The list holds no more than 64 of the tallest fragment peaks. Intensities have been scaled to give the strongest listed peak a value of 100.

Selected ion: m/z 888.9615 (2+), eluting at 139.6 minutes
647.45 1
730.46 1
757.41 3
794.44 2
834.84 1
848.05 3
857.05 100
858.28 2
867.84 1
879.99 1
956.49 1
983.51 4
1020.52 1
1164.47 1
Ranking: {"[TMT6plex]-GIGW[Trp->Kynurenin]M[Oxidation]PEGSPEVLR": "very weak"}
Precursor neutral mass: 1775.908 Da
Fragment matches:
| m/z | ion |
|---|---|
| 757.41 | y(7) |
| 794.44 | b(5) |
| 983.51 | y(9) |
| 1020.52 | b(7) |

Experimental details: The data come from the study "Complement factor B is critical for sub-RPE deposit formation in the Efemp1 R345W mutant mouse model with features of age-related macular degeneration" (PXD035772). Organism: Mus musculus. enzyme=trypsin. Data were collected with CID fragmentation on Orbitrap Fusion Lumos. Expect fragment mass errors of up to 0.5 m/z.